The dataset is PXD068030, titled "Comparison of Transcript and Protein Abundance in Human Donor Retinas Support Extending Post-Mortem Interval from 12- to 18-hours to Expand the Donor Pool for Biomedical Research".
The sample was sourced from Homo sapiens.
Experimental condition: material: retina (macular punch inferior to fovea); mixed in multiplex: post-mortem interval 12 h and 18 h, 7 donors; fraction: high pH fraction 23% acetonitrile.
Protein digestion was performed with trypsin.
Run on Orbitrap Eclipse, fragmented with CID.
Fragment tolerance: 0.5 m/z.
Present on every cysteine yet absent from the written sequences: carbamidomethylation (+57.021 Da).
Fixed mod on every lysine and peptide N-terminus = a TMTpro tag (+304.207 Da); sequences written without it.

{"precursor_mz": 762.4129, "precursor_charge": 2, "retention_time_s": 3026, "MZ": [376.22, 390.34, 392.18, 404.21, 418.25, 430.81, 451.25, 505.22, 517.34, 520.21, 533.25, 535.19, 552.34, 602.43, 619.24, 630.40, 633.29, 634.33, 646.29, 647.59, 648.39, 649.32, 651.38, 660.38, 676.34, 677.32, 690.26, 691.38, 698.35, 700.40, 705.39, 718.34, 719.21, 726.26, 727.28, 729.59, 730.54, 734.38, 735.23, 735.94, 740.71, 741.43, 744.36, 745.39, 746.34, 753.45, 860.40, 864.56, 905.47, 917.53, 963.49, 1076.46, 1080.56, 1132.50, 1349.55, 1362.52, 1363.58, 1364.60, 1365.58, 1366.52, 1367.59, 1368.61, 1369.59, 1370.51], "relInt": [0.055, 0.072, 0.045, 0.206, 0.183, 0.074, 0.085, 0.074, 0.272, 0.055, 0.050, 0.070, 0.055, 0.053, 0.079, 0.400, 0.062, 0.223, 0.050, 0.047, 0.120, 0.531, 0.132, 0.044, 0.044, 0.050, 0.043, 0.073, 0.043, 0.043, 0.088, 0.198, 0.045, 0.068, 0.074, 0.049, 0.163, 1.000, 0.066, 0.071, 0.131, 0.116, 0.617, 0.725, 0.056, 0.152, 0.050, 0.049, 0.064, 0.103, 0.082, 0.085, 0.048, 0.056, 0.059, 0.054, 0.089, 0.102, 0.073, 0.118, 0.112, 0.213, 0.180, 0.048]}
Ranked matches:
- SQVMNVIGSER, 0.90
PTMs: only the fixed ones | Molecular formula: C57[13C]7H111N17[15N]2O21S | Mass error: +0.9 ppm | Explained intensity: 10% | Cleavages seen: 7 of 10 | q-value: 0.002 | Source protein: Dedicator of cytokinesis protein 1 (DOCK1, Q14185) | Protein positions: 1743-1753 | Species: Homo sapiens | Observed mass: 1522.811 Da | Residues the ladder does not order: M4-N5, G8-E10
Interpreted peaks:
660.38  y(6)
905.47  y(8)
1132.50  y(10)
392.18  b(1)
520.21  b(2)
619.24  b(3)
864.56  b(5)
963.49  b(6)
1076.46  b(7)
1349.55  b(10)
602.43  b(3)-NH3
753.45  precursor-H2O 2+